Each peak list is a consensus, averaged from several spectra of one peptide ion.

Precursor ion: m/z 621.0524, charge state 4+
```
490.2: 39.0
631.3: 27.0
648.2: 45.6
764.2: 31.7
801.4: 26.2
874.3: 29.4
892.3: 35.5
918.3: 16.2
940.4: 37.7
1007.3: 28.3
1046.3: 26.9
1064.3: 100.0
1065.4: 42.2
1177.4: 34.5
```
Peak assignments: y5 at 648.2, y7 at 892.3, y8 at 1007.3, y9 at 1064.3, y10 at 1177.4, y16++ at 940.4, b4 at 490.2, y5-NH3 at 631.3, y7-H2O at 874.3, y9-H2O at 1046.3, b7-NH3 at 801.4, y9 isotope at 1065.4
Assignment: KFVDISKEDLELGDEDEDKEK
P(correct): 90%
PTMs: none
Calculated monoisotopic mass: 2480.1806 Da
Stretches of unproven order: K1-D4, S6-E11, E15-D16, E17-K21

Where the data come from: Sampled organism(s): Zea mays. Fragmentation was carried out by HCD. The fragment scans are low resolution (about ±0.5 m/z).